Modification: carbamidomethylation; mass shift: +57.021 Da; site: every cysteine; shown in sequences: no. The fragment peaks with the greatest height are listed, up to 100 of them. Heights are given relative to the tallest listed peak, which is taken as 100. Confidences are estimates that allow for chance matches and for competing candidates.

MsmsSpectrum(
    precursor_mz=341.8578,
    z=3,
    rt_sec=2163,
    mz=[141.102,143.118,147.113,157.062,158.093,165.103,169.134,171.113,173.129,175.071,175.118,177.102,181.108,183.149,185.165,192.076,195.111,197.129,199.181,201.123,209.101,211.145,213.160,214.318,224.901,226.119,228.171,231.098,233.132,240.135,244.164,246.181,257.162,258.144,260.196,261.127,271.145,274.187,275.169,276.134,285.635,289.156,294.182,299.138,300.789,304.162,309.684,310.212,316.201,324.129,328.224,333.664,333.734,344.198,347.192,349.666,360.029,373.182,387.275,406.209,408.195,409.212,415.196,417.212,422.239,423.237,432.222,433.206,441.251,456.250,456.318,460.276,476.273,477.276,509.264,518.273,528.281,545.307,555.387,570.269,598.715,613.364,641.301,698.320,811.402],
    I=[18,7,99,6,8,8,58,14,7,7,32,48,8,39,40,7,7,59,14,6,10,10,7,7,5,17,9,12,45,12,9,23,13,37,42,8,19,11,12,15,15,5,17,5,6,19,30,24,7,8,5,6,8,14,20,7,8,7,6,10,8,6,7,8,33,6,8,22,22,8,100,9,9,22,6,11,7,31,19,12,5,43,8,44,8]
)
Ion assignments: {"y6": 698.320, "a2": 185.165, "y1": 175.118, "y3": 433.206, "y2": 304.162, "y4++": 285.635, "y4": 570.269, "y7++": 406.209, "y5": 641.301, "y1-NH3": 158.093, "y7": 811.402, "b2": 213.160, "y3-H2O": 415.196, "y6++": 349.666}
Sequences that fit:
- VILGAHEER (prob. 0.99)
Modified residues: none
Chemical formula: C44H74N14O14
Monoisotopic mass: 1022.5509 Da
Error: +0.7 ppm
Intensity explained: 16%
Bond coverage: 7 of 8
Protein match: Plasminogen (Plg, Q01177)
Position in protein: 637-645
Order not shown by the fragments: V1-I2

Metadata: Taxonomy: Rattus norvegicus. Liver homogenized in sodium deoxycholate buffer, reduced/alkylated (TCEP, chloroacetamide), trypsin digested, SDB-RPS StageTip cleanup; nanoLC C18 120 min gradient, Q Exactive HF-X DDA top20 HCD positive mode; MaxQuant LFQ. Experimental condition: strain: Sprague-Dawley; material: liver; treatment: none (standard diet alone); dose: 0 mg/kg body weight; medium: standard diet; time: 12 weeks. Digestion: trypsin. Fragmentation mode: HCD.